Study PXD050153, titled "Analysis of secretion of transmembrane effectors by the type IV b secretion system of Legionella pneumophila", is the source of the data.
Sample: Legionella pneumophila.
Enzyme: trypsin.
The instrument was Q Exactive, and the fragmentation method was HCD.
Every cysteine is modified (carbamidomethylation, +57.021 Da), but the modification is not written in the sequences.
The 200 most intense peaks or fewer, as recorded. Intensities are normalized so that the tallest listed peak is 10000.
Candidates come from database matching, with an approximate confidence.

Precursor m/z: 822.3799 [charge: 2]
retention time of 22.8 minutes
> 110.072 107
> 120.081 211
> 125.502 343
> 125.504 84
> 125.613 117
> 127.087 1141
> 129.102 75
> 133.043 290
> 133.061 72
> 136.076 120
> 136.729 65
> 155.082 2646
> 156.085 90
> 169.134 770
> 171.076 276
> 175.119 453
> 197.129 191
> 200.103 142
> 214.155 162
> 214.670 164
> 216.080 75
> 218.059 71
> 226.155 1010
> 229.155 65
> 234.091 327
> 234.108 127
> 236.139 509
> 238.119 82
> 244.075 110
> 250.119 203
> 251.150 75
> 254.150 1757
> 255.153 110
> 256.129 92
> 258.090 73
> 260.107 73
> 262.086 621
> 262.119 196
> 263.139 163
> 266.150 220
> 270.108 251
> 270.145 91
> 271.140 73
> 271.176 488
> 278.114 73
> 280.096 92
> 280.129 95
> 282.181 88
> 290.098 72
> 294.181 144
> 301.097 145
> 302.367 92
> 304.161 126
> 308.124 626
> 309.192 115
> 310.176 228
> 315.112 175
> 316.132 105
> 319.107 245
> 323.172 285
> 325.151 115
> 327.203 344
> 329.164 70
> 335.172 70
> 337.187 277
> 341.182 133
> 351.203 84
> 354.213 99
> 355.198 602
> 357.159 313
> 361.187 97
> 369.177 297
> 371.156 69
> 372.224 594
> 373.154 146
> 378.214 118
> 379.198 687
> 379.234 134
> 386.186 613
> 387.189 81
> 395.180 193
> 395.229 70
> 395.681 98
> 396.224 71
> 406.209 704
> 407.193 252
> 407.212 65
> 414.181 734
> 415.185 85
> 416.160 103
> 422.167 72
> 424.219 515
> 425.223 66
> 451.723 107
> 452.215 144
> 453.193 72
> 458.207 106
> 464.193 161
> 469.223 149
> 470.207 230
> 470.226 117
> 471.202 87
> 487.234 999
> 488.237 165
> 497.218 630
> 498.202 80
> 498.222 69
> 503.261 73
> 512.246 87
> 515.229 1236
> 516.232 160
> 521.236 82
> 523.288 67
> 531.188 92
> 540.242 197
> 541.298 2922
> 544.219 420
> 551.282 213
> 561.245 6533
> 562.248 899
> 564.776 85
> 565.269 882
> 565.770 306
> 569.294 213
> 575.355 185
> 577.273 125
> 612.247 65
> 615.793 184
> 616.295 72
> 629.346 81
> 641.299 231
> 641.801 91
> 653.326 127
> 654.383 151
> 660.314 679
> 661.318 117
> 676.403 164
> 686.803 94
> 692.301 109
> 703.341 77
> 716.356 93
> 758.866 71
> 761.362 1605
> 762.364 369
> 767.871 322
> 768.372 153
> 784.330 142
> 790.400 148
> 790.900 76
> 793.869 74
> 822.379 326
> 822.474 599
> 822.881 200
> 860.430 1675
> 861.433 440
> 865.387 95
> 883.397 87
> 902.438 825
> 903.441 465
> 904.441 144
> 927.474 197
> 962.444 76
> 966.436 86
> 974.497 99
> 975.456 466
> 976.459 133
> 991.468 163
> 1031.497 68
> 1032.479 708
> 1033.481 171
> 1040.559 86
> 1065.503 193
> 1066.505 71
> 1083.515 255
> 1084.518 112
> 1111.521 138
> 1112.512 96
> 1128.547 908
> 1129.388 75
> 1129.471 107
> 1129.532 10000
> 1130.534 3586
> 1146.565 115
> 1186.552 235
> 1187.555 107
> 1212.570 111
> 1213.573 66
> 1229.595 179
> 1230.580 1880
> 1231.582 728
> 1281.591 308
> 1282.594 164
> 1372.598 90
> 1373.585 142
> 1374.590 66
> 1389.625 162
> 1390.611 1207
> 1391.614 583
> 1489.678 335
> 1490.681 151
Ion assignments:
- 175.119: y1+
- 304.161: y2+
- 464.193: y3+
- 561.245: y4+
- 660.314: y5+
- 761.362: y6+
- 860.430: y7+
- 975.456: y8+
- 1032.479: y9+
- 1129.532: y10+
- 565.269: y10++
- 1230.580: y11+
- 615.793: y11++
- 1390.611: y12+
- 1489.678: y13+
- 793.869: y14++
- 155.082: b2+
- 254.150: b3+
- 414.181: b4+
- 515.229: b5+
- 784.330: b8+
- 883.397: b9+
- 1083.515: b11+
- 544.219: y4-NH3+
- 1111.521: y10-H2O+
- 1212.570: y11-H2O+
- 1372.598: y12-H2O+
- 1373.585: y12-NH3+
- 686.803: y12-H2O++
- 236.139: b3-H2O+
- 497.218: b5-H2O+
- 865.387: b9-H2O+
- 966.436: b10-H2O+
- 1065.503: b11-H2O+
- 127.087: a2+
- 226.155: a3+
- 386.186: a4+
- 487.234: a5+
- 822.379: p++
- 169.134: int PV-CO
- 197.129: int PV
- 234.091: int CT-CO
- 238.119: int TPG-H2O
- 244.075: int CT-H2O
- 256.129: int TPG
- 258.090: int PC
- 260.107: int VC
- 262.086: int CT
- 270.108: int PGN(deam)
- 357.159: int PVC
- 369.177: int PGN(deam)V
- 371.156: int TPGN(deam)
- 416.160: int CTPG
- 458.207: int PVCT
- 470.226: int PGN(deam)VT
- 569.294: int PGN(deam)VTV
- 133.043: imm(C(cam))
- 156.085: b2+ isotope
- 255.153: b3+ isotope
- 387.189: a4+ isotope
- 415.185: b4+ isotope
- 488.237: a5+ isotope
- 498.222: b5-H2O+ isotope
- 516.232: b5+ isotope
- 562.248: y4+ isotope
- 565.770: y10++ isotope
- 616.295: y11++ isotope
- 661.318: y5+ isotope
- 762.364: y6+ isotope
- 822.881: p++ isotope
- 861.433: y7+ isotope
- 976.459: y8+ isotope
- 1033.481: y9+ isotope
- 1066.505: b11-H2O+ isotope
- 1084.518: b11+ isotope
- 1130.534: y10+ isotope
- 1213.573: y11-H2O+ isotope
- 1231.582: y11+ isotope
- 1374.590: y12-NH3+ isotope
- 1391.614: y12+ isotope
- 1490.681: y13+ isotope
Possible identities:
- GPVCTPGN(deam)VTVPCER [0.99]
Modified residues: deamidation on N8
Elemental formula: C67H110N20O24S2
Calculated mass: 1642.7443 Da
Precursor error: +0.6 ppm
Measured neutral mass: 1642.745 Da
Residues the ladder does not order: none